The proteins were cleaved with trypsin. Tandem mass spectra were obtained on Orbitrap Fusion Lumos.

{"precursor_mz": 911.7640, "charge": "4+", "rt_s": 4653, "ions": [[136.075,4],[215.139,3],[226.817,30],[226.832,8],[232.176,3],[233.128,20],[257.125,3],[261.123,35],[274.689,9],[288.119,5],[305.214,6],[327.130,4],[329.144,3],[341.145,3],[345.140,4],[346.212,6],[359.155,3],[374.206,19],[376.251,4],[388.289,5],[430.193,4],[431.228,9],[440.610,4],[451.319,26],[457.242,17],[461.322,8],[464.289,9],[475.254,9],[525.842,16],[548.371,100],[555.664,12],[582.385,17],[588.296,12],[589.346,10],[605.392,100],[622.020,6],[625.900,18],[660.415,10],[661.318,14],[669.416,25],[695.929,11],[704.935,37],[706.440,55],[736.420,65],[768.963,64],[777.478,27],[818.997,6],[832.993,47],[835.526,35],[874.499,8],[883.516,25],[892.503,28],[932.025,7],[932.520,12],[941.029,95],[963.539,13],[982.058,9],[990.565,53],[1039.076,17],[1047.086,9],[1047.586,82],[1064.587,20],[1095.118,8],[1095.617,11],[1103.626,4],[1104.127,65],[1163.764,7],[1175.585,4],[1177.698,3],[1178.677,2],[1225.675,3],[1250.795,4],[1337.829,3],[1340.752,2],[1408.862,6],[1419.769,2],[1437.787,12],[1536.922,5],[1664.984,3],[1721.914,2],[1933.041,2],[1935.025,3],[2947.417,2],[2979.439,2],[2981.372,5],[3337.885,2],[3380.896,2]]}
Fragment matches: y1 +K[+304.2071] 451.319 | y2 +P 548.371 | y2^2+ 274.689 | y3 +G 605.392 | y4 +T 706.440 | y5 +A 777.478 | y6 +D 892.503 | y7 +A 963.539 | y8 +T 1064.587 | y11 +PYI 1437.787 | b1 +[+304.2071]-A 376.251 | b3^2+ +K[+304.2071]I 461.322 | b4^2+ +E 525.842 | b5 +L 1163.764 | b5^2+ 582.385 | b6 +S 1250.795 | b6^2+ 625.900 | b7 +S 1337.829 | b7^2+ 669.416 | b8 +A 1408.862 | b8^2+ 704.935 | b9 +Q 1536.922 | b9^2+ 768.963 | b10 +Q 1664.984 | b10^2+ 832.993 | b11^2+ +T 883.516 | b12^2+ +D 941.029 | b13^2+ +V 990.565 | b14^2+ +N 1047.586 | b15^2+ +L 1104.127 | y6-H2O 874.499 | y11-H2O 1419.769 | b7-H2O^2+ 660.415 | b8-H2O^2+ 695.929 | b12-H2O^2+ 932.025 | b12-NH3^2+ 932.520 | b13-NH3^2+ 982.058 | b14-NH3^2+ 1039.076 | b15-H2O^2+ 1095.118 | b15-NH3^2+ 1095.617 | b17-NH3^2+ 1225.675 | internal IT 215.139 | internal PY-CO 233.128 | internal QQ 257.125 | internal PY 261.123 | internal TAD 288.119 | internal QTD-H2O 327.130 | internal DVN 329.144 | internal QTD 345.140 | internal TADA 359.155 | internal LPY 374.206 | internal TDVN 430.193 | internal PYIT 475.254 | internal PYITAD 661.318 | immonium Y 136.075 | intact tag 305.214
Candidate: [+304.2071]-AK[+304.2071]IELSSAQQTDVNLPYITADATGPK[+304.2071]
Match confidence: 0.99
PTMs: a TMTpro tag on the N-terminus, a TMTpro tag on K2 and a TMTpro tag on K26 | Elemental formula: C143[13C]21H270N34[15N]6O51 | Monoisotopic mass: 3643.0290 Da | Error: -0.6 ppm | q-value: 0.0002 | Observed mass: 3643.027 Da | Stretches of unproven order: K2-I3, P16-I18